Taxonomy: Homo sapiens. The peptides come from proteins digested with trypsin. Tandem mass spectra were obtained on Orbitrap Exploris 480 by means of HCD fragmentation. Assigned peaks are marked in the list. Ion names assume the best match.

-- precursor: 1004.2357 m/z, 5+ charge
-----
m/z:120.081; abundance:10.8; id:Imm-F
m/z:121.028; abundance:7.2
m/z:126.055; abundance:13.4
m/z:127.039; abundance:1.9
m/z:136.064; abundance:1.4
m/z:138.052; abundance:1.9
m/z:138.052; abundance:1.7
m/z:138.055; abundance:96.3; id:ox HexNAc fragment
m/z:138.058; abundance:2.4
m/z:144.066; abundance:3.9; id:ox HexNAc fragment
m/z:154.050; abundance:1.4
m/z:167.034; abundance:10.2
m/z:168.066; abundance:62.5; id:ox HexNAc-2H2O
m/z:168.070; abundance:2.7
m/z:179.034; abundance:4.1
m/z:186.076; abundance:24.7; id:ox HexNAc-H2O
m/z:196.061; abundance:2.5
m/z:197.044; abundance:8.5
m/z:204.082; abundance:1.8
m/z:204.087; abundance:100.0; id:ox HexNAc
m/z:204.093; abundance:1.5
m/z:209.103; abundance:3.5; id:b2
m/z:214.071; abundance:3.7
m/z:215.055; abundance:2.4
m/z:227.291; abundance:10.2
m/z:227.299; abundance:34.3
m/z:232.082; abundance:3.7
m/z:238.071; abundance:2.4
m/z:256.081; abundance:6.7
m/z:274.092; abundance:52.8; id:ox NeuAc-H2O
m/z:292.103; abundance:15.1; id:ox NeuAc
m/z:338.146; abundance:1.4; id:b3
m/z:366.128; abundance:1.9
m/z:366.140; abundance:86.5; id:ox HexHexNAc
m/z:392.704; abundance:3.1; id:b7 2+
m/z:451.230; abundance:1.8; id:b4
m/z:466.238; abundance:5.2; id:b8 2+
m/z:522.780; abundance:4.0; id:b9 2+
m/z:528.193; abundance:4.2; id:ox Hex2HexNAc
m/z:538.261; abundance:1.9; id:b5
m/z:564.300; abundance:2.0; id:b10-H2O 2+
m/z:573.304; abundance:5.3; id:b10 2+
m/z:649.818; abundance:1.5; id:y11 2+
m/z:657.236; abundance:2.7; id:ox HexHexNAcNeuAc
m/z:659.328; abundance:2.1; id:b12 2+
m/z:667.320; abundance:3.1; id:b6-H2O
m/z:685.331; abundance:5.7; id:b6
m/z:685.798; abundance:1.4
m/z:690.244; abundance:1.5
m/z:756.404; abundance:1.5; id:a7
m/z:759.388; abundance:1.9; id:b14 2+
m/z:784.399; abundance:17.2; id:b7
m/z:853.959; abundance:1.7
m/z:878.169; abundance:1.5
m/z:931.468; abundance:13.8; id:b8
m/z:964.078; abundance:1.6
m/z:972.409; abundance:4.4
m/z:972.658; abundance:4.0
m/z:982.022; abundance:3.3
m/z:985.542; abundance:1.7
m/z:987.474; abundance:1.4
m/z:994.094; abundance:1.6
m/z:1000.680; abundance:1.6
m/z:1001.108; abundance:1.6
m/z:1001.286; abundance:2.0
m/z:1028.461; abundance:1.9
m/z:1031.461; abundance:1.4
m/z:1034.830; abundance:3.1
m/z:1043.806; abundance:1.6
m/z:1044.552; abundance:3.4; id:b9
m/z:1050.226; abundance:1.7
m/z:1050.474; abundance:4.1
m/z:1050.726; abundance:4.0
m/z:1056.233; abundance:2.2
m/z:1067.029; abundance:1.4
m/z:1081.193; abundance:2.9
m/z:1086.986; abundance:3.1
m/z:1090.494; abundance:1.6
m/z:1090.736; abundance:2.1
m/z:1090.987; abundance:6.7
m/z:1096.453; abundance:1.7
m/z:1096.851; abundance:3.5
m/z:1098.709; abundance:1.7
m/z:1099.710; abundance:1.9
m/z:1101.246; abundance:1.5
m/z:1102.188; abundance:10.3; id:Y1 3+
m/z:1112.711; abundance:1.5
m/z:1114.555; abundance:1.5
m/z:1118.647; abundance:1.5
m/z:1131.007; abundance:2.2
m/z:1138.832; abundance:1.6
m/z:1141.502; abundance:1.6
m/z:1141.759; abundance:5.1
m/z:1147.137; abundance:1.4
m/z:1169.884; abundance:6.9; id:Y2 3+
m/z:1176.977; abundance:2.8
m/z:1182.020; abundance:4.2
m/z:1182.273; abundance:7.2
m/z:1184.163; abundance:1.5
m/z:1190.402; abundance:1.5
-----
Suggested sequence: HAELSFVFLTDGVTGN[Glycan:HexNAc4Hex5NeuAc1]DSLHESAHSM[Oxidation]RK isolated at M+2
P(correct): 90%
Modifications: an N-glycan of composition HexNAc4Hex5NeuAc1 on N16 and oxidation on M26; Chemical formula: C206H324N44O98S; Monoisotopic mass: 5014.1443 Da; Protein match: Collagen alpha-2(VI) chain (COL6A2, P12110); Residues: 939-966; Neutral mass: 5016.142 Da (M+2 peak); Order taken from the database: H1-A2, D11-G12, V13-T14, G15-D17, S18-K28